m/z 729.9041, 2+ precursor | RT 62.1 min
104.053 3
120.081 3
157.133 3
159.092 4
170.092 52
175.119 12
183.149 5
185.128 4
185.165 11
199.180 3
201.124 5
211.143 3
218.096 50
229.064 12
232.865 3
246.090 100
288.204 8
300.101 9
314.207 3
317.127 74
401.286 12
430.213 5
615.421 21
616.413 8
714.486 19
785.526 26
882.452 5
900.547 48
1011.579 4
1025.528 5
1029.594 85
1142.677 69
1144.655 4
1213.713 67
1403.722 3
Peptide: NMALEDAVTLLLR [firm]
Formula: C63H111N17O20S; Matched intensity: 86%; Bonds covered: 10 of 12; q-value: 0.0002; Stretches of unproven order: N1-M2, T9-L10
Explained peaks: {"b2": 246.090, "y9": 1029.594, "b3": 317.127, "y10": 1142.677, "y11": 1213.713, "a2": 218.096, "y8": 900.547, "y7": 785.526, "y5": 615.421, "y6": 714.486, "y3": 401.286, "y1": 175.119, "b2-NH3": 229.064, "b3-NH3": 300.101, "y2": 288.204, "b4": 430.213, "VT internal": 201.124, "AL internal": 185.128, "y9-H2O": 1011.579, "AL-CO internal": 157.133, "VTL internal": 314.207, "Imm-M": 104.053}

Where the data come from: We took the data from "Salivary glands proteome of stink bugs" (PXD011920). Recorded for this sample: material: salivary glands (mature females); extract: soluble protein, trypsin digest. The proteins had been digested by trypsin. MS/MS acquired on Q Exactive Plus.